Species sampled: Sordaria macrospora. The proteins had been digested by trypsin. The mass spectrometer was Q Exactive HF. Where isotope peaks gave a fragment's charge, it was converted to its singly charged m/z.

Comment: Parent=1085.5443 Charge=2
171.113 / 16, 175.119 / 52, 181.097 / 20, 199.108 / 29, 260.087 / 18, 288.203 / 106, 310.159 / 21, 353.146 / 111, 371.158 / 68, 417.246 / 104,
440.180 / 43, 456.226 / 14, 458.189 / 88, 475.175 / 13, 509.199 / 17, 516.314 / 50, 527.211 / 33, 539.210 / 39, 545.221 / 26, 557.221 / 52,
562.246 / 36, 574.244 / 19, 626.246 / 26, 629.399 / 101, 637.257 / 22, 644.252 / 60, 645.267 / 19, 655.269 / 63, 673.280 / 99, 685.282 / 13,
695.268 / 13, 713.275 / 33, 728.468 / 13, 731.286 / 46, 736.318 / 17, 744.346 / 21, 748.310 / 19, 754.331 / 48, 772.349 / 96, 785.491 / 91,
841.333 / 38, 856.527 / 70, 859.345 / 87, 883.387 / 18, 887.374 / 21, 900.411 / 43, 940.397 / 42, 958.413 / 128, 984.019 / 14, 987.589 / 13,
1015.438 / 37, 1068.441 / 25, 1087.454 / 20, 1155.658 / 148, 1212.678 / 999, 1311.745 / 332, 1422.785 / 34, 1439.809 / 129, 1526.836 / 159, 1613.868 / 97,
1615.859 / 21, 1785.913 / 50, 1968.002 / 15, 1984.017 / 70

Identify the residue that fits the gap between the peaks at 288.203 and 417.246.
The match is glutamate (E): gap 129.043, residue mass 129.043.

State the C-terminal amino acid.
Arginine [R].

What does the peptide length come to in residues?
Residues: 21.

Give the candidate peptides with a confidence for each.
ADPTD(cam)SSQVGAPMAGVLVELR, probability 0.90

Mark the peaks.
171.113 → int(PT-CO)
175.119 → y1
181.097 → int(PT-H2O)
199.108 → int(PT)
260.087 → int(D(cam)S)
288.203 → y2
353.146 → int(PTD(cam)-H2O)
371.158 → int(PTD(cam))
417.246 → y3
456.226 → int(PMAGV)
458.189 → int(PTD(cam)S)
475.175 → int(D(cam)SSQ)
516.314 → y4
539.210 → b5-H2O
545.221 → int(PTD(cam)SS)
557.221 → b5
626.246 → b6-H2O
629.399 → y5
644.252 → b6
673.280 → int(PTD(cam)SSQ)
713.275 → b7-H2O
728.468 → y6
731.286 → b7
785.491 → y7
841.333 → b8-H2O
856.527 → y8
859.345 → b8
940.397 → b9-H2O
958.413 → b9
1015.438 → b10
1155.658 → y11
1212.678 → y12
1311.745 → y13
1422.785 → y14-NH3
1439.809 → y14
1526.836 → y15
1613.868 → y16
1785.913 → y17
1984.017 → y19

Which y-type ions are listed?
y1, y2, y3, y4, y5, y6, y7, y8, y11, y12, y13, y14, y15, y16, y17 and y19.

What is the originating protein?
Pyruvate carboxylase (SMACR_05967, A0A8S8ZUM7), residues 1074 to 1094.